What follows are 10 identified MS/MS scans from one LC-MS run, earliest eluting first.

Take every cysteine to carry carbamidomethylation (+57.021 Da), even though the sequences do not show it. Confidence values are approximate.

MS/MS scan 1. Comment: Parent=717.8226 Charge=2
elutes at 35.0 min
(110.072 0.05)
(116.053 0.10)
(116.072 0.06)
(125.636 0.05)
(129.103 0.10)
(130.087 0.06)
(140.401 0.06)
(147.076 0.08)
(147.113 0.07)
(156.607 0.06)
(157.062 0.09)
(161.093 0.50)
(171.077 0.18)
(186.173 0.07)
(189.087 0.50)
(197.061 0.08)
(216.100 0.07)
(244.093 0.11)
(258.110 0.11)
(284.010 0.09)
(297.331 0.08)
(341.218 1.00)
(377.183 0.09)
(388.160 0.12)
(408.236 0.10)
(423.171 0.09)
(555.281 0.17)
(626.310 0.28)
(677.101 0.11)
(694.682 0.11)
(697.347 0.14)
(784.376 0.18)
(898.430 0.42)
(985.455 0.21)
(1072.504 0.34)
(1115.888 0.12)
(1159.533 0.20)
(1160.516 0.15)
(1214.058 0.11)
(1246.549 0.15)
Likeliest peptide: TSSSSSNSAASSSFK, secure
Assigned peaks:
ion	m/z
y1-H2O	129.10
y1-NH3	130.09
y1	147.11
a2	161.09
b2-H2O	171.08
b2	189.09
b3-H2O	258.11
y5	555.28
y6	626.31
y7	697.35
y8	784.38
y9	898.43
y10	985.46
y11	1072.50
y12	1159.53
y13	1246.55

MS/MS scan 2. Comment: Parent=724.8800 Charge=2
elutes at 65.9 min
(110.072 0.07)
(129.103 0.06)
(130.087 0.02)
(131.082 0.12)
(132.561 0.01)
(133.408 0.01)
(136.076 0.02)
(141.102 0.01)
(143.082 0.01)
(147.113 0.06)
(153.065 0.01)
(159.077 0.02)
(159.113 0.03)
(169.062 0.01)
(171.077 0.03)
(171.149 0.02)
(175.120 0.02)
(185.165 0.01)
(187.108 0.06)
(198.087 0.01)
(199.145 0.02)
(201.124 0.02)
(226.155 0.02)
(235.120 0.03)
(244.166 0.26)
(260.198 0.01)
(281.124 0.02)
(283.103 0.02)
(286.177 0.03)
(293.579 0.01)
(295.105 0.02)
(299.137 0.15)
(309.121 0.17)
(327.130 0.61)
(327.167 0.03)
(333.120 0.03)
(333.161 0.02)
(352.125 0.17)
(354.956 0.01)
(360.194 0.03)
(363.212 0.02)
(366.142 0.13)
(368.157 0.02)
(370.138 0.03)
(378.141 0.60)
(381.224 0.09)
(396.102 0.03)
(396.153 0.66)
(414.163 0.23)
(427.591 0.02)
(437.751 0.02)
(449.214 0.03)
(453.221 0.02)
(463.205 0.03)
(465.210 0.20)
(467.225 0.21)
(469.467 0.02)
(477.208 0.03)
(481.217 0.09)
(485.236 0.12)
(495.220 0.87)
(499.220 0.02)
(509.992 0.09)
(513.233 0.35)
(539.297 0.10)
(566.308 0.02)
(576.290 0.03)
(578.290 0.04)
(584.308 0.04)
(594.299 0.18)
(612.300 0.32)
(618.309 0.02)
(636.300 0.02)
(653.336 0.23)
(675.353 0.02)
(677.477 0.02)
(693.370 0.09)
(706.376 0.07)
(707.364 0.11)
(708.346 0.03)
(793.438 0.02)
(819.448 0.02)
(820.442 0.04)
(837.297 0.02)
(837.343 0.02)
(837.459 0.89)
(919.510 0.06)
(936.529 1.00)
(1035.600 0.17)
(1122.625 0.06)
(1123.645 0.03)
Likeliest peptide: [Gln->pyro-Glu]-QGGTSVVIANGTHPK, secure
Assigned peaks:
ion	m/z
immonium H	110.07
y1-H2O	129.10
y1-NH3	130.09
int. GT-CO	131.08
y1	147.11
int. GT	159.08
int. SV-CO	159.11
b2	169.06
int. VV-CO	171.15
int. SV	187.11
a3	198.09
int. VV	199.15
y2-H2O	226.16
int. HP	235.12
y2	244.17
int. SVV	286.18
a4	299.14
b4-H2O	309.12
b4	327.13
y3-H2O	363.21
y3	381.22
b5-H2O	396.15
b5	414.16
a6	485.24
b6-H2O	495.22
b6	513.23
y5	539.30
a7	584.31
b7	612.30
y6	653.34
b8-H2O	707.36
y8-H2O	819.45
y8-NH3	820.44
y8	837.46
y9-NH3	919.51
y9	936.53
y10	1035.60
y11	1122.63

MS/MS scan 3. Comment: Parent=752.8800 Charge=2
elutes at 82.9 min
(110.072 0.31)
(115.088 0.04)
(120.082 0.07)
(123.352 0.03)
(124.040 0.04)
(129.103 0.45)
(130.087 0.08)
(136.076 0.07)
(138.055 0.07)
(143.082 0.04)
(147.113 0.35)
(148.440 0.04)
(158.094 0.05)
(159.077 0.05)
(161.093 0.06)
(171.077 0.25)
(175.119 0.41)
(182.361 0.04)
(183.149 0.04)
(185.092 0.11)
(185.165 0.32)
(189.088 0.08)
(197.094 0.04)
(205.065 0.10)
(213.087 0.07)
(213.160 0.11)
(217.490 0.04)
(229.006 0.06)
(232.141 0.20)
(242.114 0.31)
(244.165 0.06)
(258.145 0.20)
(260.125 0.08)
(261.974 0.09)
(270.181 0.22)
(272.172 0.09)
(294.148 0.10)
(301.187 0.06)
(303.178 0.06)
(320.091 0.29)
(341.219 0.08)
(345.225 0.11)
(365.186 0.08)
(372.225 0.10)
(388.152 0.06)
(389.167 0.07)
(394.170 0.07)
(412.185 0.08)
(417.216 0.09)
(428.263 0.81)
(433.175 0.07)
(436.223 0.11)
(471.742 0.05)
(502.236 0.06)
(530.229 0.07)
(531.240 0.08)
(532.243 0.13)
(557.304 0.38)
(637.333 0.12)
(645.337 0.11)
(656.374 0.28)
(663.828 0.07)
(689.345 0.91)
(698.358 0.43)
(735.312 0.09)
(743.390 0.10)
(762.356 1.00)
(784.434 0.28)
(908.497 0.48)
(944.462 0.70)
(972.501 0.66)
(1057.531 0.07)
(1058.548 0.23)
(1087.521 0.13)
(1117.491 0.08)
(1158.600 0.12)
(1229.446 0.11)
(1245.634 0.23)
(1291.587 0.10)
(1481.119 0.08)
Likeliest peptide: TSASTLCQVEPVGR, secure
Assigned peaks:
ion	m/z
y1-NH3	158.09
a2	161.09
b2-H2O	171.08
y1	175.12
b2	189.09
y2	232.14
b3-H2O	242.11
b3	260.13
y4	428.26
y5	557.30
y6	656.37
y7	784.43
y8	944.46
y10	1158.60
y11	1245.63

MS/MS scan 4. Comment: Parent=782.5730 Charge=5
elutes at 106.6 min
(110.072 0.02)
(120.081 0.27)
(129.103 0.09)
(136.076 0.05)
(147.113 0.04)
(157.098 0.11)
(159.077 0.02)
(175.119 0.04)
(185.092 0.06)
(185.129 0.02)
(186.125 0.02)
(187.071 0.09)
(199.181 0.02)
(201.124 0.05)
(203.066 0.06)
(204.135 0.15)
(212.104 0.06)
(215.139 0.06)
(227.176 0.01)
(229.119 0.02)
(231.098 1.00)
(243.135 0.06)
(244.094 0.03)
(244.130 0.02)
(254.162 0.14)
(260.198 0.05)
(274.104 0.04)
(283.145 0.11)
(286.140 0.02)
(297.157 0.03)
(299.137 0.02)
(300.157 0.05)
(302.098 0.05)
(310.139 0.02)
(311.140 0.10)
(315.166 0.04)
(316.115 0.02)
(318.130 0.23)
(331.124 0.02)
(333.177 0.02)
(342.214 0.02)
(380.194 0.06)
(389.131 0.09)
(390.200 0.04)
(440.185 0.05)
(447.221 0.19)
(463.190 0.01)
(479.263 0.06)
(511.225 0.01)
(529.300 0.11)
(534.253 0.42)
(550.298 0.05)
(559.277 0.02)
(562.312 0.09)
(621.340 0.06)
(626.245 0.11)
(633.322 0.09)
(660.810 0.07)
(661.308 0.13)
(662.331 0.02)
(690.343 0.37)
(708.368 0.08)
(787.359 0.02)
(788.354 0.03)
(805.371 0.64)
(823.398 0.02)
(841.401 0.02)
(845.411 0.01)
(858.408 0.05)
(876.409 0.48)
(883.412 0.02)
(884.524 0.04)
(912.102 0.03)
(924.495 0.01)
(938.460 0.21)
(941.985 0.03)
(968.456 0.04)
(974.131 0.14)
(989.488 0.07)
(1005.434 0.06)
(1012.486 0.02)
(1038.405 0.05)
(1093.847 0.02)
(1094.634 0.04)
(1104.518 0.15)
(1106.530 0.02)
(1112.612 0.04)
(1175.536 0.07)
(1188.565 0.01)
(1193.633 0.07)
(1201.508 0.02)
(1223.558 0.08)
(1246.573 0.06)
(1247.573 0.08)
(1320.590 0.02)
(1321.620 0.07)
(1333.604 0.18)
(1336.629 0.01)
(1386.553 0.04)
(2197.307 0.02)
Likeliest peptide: PRPPNPPKPMPNPNPNHPSSSGSFSDADLADGVSGGEGK, probable
Assigned peaks:
ion	m/z
immonium H	110.07
immonium F	120.08
y1-H2O	129.10
y1	147.11
int. GV	157.10
int. DA-CO	159.08
int. PS	185.09
int. LA	185.13
y2-H2O	186.13
int. DA	187.07
int. DL-CO	201.12
int. SD	203.07
y2	204.14
int. PN	212.10
int. DL	229.12
int. ADG	244.09
int. GVS	244.13
b2	254.16
int. SDA	274.10
int. ADL	300.16
int. DAD	302.10
y3-H2O	315.17
int. SGGE	331.12
y3	333.18
int. SDAD	389.13
y4	390.20
y5	447.22
y6	534.25
b5	562.31
y7	633.32
y8	690.34
y9-H2O	787.36
y9	805.37
y10	876.41
b26 3+	912.10
b17 2+	941.99
b28 3+	974.13
y11	989.49
y22-NH3 2+	1005.43
y12	1104.52
b10	1112.61

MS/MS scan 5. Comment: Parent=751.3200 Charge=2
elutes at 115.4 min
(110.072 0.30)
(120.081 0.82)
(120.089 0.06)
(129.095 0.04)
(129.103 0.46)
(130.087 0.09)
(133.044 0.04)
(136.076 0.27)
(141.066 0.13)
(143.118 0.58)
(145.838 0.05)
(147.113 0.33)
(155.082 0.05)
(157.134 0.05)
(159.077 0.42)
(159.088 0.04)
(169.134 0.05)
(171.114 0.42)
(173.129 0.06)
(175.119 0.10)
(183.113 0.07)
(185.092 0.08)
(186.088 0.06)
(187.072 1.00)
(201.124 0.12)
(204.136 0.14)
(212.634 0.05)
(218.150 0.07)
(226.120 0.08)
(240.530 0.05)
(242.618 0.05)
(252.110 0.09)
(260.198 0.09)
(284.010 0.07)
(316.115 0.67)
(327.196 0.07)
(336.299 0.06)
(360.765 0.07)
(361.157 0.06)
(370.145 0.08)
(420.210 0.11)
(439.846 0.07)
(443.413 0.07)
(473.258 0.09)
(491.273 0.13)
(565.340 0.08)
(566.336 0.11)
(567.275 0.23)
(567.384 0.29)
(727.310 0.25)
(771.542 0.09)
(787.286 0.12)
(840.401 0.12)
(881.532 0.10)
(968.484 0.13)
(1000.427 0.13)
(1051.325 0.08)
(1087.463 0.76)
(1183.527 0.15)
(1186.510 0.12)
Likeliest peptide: GEEVSCLCFTDGK, secure
Assigned peaks:
ion	m/z
immonium F	120.08
y1-H2O	129.10
y1-NH3	130.09
immonium C(cam)	133.04
y1	147.11
a2	159.08
b2	187.07
y2	204.14
b3	316.12
int. SCL	361.16
y4	420.21
y5	567.28
y6	727.31
y7	840.40
y8	1000.43
y9	1087.46

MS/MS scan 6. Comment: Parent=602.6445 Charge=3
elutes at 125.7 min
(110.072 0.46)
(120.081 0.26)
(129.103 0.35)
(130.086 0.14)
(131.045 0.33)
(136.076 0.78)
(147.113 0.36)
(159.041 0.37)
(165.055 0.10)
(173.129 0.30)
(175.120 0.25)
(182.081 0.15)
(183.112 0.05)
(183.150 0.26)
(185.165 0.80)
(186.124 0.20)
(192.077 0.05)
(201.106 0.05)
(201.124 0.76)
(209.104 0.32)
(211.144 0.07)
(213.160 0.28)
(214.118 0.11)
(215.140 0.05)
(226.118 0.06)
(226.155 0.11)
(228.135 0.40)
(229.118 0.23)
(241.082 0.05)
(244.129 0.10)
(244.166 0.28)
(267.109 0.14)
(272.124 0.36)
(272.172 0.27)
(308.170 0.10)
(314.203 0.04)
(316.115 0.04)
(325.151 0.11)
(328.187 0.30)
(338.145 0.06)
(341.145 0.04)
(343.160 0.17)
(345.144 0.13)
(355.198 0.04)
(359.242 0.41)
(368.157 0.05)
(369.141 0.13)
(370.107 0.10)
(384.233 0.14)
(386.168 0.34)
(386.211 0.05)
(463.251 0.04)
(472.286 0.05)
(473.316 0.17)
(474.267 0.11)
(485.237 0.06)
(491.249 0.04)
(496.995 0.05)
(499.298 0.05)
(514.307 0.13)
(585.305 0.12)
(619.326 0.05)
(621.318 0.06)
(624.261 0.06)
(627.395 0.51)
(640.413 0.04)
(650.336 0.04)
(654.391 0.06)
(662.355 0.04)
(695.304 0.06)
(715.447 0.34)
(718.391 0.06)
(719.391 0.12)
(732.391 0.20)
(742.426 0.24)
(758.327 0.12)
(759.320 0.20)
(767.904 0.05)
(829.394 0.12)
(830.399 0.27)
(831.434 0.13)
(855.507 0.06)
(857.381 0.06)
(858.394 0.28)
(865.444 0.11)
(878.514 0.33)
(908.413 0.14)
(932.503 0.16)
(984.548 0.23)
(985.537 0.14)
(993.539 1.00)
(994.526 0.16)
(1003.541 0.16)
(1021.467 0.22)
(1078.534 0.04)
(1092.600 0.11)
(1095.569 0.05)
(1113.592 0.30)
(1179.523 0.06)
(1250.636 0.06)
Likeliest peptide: [Carbamyl]-DLNVAHEEIDLRNPK, secure
Assigned peaks:
ion	m/z
immonium H	110.07
y1-H2O	129.10
y1-NH3	130.09
a1	131.05
y1	147.11
b1	159.04
y2-H2O	226.16
a2	244.13
y2	244.17
b2	272.12
int. VAH	308.17
y5 2+	314.20
int. AHE	338.15
b3-H2O	368.16
b3-NH3	369.14
b3	386.17
b4	485.24
y4	514.31
y5	627.40
y6	742.43
y13 2+	767.90
y7	855.51
y8	984.55
y9	1113.59
b10	1179.52
Probably co-isolated: LVDYLEGIRK (2+, m/z 603.35): b2 213.16, b3 328.19, b4 491.25, y6 715.45, y7 878.51, y8 993.54

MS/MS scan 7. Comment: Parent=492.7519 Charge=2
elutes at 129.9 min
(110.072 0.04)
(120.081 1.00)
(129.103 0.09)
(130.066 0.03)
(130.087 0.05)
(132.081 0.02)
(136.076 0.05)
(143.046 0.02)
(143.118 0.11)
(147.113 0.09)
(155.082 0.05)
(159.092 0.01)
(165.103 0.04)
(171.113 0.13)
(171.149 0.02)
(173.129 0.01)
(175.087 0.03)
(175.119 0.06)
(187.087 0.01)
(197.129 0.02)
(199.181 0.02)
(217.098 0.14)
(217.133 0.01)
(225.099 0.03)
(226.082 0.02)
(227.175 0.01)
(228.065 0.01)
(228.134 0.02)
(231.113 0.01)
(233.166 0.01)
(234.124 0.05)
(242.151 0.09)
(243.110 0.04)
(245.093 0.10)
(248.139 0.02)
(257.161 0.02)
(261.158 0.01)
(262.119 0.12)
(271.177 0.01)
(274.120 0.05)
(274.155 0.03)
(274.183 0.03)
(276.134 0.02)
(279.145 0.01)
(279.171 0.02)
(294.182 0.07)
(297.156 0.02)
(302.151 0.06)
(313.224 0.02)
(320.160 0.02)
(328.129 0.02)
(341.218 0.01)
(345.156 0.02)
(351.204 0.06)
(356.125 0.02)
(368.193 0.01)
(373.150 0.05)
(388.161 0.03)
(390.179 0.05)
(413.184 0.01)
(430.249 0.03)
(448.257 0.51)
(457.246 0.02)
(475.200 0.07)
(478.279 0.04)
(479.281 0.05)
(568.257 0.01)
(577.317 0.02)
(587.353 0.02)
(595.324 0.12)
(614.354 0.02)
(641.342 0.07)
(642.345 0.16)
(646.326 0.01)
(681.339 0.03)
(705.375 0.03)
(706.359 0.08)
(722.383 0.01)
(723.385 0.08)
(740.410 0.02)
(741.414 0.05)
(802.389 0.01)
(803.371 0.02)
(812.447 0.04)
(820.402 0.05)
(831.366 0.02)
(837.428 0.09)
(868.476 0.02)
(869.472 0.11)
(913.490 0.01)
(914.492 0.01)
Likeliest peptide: FNQFPGFK, secure
Assigned peaks:
ion	m/z
immonium F	120.08
y1-H2O	129.10
y1-NH3	130.09
y1	147.11
int. PG	155.08
a2	234.12
int. NQ	243.11
b2-NH3	245.09
int. QF-CO	248.14
b2	262.12
int. QF	276.13
y2	294.18
int. FPG	302.15
y3	351.20
b3-NH3	373.15
b3	390.18
y4-H2O	430.25
y4	448.26
y5	595.32
y6-NH3	706.36
y6	723.39
y7-NH3	820.40
y7	837.43

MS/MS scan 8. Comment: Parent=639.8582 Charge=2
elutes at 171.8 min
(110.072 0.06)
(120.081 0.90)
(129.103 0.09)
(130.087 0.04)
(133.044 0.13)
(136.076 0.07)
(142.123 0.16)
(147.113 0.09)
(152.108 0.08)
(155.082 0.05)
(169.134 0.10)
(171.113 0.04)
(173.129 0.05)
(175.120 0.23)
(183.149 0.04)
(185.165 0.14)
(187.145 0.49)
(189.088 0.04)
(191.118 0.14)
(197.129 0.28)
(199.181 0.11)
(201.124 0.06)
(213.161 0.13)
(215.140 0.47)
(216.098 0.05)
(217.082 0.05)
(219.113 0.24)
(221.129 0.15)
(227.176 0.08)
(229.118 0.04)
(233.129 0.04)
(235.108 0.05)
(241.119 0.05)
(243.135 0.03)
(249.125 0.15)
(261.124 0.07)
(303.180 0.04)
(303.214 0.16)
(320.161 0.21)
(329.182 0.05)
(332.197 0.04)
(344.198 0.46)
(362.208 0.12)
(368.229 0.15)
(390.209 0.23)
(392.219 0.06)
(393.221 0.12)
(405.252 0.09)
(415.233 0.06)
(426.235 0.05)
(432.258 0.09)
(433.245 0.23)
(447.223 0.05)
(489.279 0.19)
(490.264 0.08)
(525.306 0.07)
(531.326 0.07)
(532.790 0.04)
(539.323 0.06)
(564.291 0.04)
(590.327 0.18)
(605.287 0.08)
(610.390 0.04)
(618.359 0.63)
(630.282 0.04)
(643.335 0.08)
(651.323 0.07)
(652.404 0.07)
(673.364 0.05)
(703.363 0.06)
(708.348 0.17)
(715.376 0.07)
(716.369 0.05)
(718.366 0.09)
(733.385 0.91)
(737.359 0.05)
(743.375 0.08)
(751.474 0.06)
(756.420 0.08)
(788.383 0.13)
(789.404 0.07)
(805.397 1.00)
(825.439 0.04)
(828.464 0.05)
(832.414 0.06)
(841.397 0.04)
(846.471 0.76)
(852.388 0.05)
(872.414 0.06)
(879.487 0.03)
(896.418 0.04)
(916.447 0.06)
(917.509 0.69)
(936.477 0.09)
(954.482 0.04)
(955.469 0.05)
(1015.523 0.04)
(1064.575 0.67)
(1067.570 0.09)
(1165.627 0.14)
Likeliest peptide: LTFALDSVERK, secure
Assigned peaks:
ion	m/z
immonium F	120.08
y1-H2O	129.10
y1-NH3	130.09
y1	147.11
a2	187.15
int. FA-CO	191.12
b2-H2O	197.13
int. LD-CO	201.12
b2	215.14
int. FA	219.11
int. TF-CO	221.13
int. LD	229.12
int. TF	249.13
y2	303.21
int. TFA	320.16
int. FAL	332.20
b3-H2O	344.20
b3	362.21
a4	405.25
b4-H2O	415.23
y3	432.26
b4	433.25
int. FALD	447.22
y4	531.33
y9 2+	532.79
y5	618.36
y6-H2O	715.38
y6	733.39
y7-H2O	828.46
y7	846.47
y8	917.51
y9	1064.58
y10	1165.63

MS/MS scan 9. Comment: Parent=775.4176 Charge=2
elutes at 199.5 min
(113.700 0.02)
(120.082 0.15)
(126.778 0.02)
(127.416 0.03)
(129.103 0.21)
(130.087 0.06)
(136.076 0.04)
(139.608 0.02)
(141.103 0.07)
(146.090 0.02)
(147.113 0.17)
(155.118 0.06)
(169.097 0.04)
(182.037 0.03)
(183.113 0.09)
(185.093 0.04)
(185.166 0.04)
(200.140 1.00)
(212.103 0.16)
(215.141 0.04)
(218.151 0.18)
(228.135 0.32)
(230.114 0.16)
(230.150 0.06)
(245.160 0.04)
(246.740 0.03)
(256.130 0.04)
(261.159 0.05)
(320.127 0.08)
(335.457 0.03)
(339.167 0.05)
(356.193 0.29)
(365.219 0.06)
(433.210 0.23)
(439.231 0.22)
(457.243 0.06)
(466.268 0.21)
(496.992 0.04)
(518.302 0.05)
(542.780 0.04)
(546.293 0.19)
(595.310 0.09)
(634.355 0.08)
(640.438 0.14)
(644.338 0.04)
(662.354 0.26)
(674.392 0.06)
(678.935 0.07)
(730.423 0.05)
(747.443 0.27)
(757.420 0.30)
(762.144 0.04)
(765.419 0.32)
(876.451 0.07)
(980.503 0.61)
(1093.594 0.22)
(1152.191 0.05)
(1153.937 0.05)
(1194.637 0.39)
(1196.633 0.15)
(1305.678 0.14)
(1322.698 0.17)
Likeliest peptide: NLQTLSQGLETFAK, secure
Assigned peaks:
ion	m/z
immonium F	120.08
y1-H2O	129.10
y1-NH3	130.09
y1	147.11
a2	200.14
int. QT-H2O	212.10
int. TL	215.14
y2	218.15
b2	228.14
int. QT	230.11
b3-NH3	339.17
b3	356.19
y3	365.22
b4-H2O	439.23
b4	457.24
y4	466.27
y5	595.31
y7	765.42
y8-NH3	876.45
y9	980.50
y10	1093.59
y11	1194.64
y12-NH3	1305.68
y12	1322.70

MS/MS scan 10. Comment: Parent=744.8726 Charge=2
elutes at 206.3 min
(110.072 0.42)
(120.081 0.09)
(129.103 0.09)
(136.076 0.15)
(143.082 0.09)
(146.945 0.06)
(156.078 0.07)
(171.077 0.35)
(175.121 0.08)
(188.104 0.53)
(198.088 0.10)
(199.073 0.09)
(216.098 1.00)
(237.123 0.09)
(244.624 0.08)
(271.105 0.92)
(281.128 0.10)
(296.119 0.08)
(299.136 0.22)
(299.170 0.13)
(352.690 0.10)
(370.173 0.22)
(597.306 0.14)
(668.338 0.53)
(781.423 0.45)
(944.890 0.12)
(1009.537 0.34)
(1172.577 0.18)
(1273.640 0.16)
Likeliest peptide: NTTYDLIANIVHD, secure
Assigned peaks:
ion	m/z
immonium H	110.07
immonium Y	136.08
a2	188.10
b2-H2O	198.09
b2-NH3	199.07
b2	216.10
y2	271.11
b3-H2O	299.14
int. IAN	299.17
y3	370.17
y5	597.31
y6	668.34
y7	781.42
y9	1009.54
y11	1273.64

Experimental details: The material is from Homo sapiens. Experimental condition: strain: HEK293T; material: cells; method: Q Exactive, data-dependent MS/MS. Fragmentation method: HCD.